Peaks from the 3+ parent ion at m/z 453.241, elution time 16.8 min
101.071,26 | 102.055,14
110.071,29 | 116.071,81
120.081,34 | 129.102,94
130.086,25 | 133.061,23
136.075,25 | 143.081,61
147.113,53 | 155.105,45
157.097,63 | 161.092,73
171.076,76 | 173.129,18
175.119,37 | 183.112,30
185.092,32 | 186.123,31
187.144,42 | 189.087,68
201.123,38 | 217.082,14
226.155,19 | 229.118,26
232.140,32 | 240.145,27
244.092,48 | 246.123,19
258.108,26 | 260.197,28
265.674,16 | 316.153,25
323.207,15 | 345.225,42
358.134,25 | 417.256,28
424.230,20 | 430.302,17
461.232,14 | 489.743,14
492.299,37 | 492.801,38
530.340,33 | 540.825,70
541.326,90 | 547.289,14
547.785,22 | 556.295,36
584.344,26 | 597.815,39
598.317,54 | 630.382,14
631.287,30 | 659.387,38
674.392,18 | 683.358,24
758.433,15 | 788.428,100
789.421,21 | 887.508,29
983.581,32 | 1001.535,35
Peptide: IDQNVEELK[Carbamidomethyl]GR
Estimated confidence: good, 90%
Modifications: carbamidomethylation on K9 | Formula: C56H96N18O21 | Calculated mass: 1356.6997 Da | Bond coverage: 8 of 10 | Protein: Apolipoprotein A-IV (APOA4, P06727) | Residues: 190-200 | Taxon: Homo sapiens | Measured neutral mass: 1356.701 Da | Order not shown by the fragments: I1-D2, N4-V5
Matched peaks: [(788.428, "y6"), (659.387, "y5"), (201.123, "a2"), (175.119, "y1"), (556.295, "y9-H2O^2"), (1001.535, "y8"), (530.340, "y4"), (232.140, "y2"), (417.256, "y3"), (229.118, "b2"), (101.071, "imm. Q"), (265.674, "y4^2"), (102.055, "imm. E")]

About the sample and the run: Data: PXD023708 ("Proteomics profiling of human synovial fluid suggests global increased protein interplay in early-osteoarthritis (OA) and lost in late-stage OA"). Derived from Homo sapiens. Recorded for this sample: material: synovial fluid; clinical group: knee osteoarthritis. Proteins were subjected to digestion with trypsin. The peptide ions were fragmented by HCD; the mass spectrometer was Q Exactive HF-X.